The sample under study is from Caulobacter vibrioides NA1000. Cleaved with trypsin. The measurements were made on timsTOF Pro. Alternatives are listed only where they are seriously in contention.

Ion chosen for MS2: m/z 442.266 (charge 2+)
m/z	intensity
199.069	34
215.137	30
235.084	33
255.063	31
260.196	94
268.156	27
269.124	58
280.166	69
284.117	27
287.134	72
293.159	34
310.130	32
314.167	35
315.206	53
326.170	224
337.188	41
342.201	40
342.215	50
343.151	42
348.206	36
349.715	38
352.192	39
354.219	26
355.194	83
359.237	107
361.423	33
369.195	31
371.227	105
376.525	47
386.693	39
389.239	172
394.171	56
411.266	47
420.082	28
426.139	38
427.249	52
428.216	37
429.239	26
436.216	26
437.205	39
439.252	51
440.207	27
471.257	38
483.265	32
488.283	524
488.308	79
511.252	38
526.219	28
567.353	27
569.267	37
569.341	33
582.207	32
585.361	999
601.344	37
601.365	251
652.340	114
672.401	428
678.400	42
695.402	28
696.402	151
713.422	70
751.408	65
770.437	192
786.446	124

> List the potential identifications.
IGQPVEIK (prob. 0.99)

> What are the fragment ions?
y2 at 260.196, int(PVE) at 326.170, int(VEI) at 342.201, y6-H2O++ at 348.206, y3-H2O at 371.227, y3 at 389.239, int(PVEI) at 439.252, y4 at 488.308, y5-H2O at 567.353, y5 at 585.361, y6-H2O at 695.402, y6-NH3 at 696.402, y6 at 713.422, y7 at 770.437

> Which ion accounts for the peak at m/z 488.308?
The ion at m/z 488.308 is y4, corresponding to the last 4 residues (VEIK), charge 1+.